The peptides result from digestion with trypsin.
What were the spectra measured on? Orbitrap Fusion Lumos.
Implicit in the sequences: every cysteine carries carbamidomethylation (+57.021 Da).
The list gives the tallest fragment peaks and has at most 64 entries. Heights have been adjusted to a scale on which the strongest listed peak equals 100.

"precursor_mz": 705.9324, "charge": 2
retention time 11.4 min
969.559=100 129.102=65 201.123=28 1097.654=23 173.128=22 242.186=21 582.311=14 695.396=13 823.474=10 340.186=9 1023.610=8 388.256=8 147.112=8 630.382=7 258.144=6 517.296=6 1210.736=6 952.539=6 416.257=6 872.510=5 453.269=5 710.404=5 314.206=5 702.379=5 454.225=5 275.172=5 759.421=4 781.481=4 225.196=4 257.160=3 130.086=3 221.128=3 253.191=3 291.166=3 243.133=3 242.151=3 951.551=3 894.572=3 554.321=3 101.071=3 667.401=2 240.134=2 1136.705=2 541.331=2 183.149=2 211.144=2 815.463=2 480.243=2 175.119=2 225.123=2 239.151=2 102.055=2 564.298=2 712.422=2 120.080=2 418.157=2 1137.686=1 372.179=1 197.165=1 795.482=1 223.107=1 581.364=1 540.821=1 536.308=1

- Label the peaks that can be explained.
  - 101.071: immonium Q
- 102.055: immonium E
- 129.102: y1-H2O
- 130.086: y1-NH3
- 147.112: y1
- 173.128: a2
- 183.149: internal-PL-CO
- 201.123: b2
- 211.144: internal-PL
- 225.123: internal-LE-H2O
- 242.151: internal-LQ
- 242.186: internal-LK
- 243.133: internal-LE
- 257.160: y2-H2O
- 258.144: y2-NH3
- 275.172: y2
- 314.206: b3
- 340.186: internal-PLE
- 372.179: internal-ELE
- 388.256: y3
- 453.269: internal-PLEL
- 517.296: y4
- 540.821: y9-NH3^2
- 582.311: internal-PLELE
- 630.382: y5
- 695.396: internal-PLELEL
- 759.421: y6
- 781.481: b7
- 872.510: y7
- 894.572: b8
- 951.551: y8-H2O
- 952.539: y8-NH3
- 969.559: y8
- 1023.610: b9
- 1097.654: y9
- 1136.705: b10
- 1210.736: y10

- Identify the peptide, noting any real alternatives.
  SLLKPLELELQK 99%

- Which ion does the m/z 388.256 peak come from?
  The annotation at m/z 388.256 is y3, which stands for the last 3 residues (LQK), charge 1+.

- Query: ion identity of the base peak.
  The peak at m/z 969.559 comes from y8, that is, the last 8 residues (PLELELQK), charge 1+.

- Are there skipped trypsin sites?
  There are none.

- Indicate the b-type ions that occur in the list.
  b2, b3, b7, b8, b9 and b10.